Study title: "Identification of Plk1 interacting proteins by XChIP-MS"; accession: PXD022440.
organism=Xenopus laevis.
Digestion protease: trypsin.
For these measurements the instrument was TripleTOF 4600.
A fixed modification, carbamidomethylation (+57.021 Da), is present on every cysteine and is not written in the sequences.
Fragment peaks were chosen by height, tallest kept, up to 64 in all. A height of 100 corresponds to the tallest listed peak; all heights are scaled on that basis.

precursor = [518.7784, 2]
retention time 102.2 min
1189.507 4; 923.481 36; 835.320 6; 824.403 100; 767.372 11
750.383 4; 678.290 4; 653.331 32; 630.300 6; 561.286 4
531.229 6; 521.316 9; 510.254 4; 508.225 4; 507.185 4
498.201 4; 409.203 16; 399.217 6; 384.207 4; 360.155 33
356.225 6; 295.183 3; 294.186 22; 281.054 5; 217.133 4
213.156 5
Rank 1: IVGNPFDFK (confidence 0.99)
Modifications: none | Precursor mass error: +3.2 ppm | Backbone bonds with an ion: 5 of 8 | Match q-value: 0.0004 | Protein: aldehyde dehydrogenase (NAD(+)) (aldh2.L, Q6DCT5) | Position in protein: 351-359 | Taxon: Xenopus laevis | Measured neutral mass: 1035.542 Da
Identified fragments: 294.186: y2, 409.203: y3, 653.331: y5, 767.372: y6, 824.403: y7, 213.156: b2, 510.254: parent-NH3^2, 360.155: internal-PFD